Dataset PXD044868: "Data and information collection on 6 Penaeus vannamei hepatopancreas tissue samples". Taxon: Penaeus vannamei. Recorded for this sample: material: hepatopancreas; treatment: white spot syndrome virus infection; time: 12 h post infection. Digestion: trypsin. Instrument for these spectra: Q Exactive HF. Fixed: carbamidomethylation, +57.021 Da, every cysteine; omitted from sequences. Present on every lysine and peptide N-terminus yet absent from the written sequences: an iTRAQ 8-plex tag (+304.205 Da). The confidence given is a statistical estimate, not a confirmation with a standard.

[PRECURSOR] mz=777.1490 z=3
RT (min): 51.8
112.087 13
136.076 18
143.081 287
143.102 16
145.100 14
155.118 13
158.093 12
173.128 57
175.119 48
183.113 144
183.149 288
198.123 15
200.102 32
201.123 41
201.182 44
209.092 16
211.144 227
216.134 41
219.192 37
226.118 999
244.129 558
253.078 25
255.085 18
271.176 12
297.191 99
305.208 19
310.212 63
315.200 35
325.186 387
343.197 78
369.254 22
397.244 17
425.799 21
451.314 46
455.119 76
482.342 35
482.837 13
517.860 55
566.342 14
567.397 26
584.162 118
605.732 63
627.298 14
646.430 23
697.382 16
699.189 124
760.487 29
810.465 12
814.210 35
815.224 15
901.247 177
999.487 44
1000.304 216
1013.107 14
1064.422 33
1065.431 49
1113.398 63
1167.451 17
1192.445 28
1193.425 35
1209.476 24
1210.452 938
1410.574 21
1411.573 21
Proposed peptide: KLLAVTGLDLMDK
Conf.: fairly high
Mods: only the fixed ones; Bond coverage: 10 of 12; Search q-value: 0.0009; From protein: Fibronectin type-III domain-containing protein (C7M84_009145, A0A3R7PHX2); Location: 2170-2182; Organism: Penaeus vannamei
Annotation:
| m/z | ion |
|---|---|
| 451.314 | y(1) |
| 566.342 | y(2) |
| 697.382 | y(3) |
| 810.465 | y(4) |
| 369.254 | b(1)++ |
| 425.799 | b(2)++ |
| 482.342 | b(3)++ |
| 517.860 | b(4)++ |
| 567.397 | b(5)++ |
| 646.430 | b(7)++ |
| 760.487 | b(9)++ |
| 305.208 | cleaved tag |